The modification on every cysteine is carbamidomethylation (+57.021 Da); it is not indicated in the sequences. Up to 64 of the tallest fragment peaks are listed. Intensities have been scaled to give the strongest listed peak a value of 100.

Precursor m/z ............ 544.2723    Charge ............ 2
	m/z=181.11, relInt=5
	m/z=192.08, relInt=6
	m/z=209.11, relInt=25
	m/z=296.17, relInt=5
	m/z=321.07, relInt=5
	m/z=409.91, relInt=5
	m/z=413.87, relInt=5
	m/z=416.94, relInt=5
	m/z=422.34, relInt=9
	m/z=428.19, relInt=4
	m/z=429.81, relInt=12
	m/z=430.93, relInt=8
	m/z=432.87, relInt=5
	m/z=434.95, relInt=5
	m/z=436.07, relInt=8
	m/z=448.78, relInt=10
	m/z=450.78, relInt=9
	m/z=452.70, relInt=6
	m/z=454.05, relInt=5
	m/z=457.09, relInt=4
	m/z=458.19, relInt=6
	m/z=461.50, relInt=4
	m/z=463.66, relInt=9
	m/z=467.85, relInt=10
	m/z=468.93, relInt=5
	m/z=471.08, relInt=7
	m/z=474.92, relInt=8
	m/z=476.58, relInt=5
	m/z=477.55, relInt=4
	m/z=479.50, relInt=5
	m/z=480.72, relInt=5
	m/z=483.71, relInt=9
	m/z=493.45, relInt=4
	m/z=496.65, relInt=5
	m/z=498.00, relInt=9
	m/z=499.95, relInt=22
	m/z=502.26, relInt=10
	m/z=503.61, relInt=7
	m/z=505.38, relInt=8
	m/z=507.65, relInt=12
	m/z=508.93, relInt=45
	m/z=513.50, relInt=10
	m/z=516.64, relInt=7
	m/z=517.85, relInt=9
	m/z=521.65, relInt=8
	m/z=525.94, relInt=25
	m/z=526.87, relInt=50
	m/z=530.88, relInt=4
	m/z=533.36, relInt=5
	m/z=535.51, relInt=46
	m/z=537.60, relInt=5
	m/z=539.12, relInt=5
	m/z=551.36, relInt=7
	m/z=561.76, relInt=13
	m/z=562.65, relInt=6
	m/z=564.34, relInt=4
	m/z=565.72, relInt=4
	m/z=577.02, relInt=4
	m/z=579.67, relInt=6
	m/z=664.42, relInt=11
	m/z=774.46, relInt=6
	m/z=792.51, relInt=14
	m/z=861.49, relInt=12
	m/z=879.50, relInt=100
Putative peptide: AHSQLETSSK - very strong
Mods: none | Formula: C44H74N14O18 | Calculated mass: 1086.5306 Da | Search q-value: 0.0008 | Precursor neutral mass: 1086.530 Da | Residues whose order the peaks leave open: T7-K10
Identified fragments:
* 422.34 = y4
* 551.36 = y5
* 664.42 = y6
* 792.51 = y7
* 879.50 = y8
* 508.93 = y9++
* 209.11 = b2
* 296.17 = b3
* 533.36 = y5-H2O
* 774.46 = y7-H2O
* 861.49 = y8-H2O
* 499.95 = y9-H2O++
* 181.11 = a2
* 535.51 = prec-H2O++

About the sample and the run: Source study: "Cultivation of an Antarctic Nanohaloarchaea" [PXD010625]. Protease for the digest: trypsin. These spectra were measured on Orbitrap Fusion Lumos. Fragment tolerance: 0.5 m/z.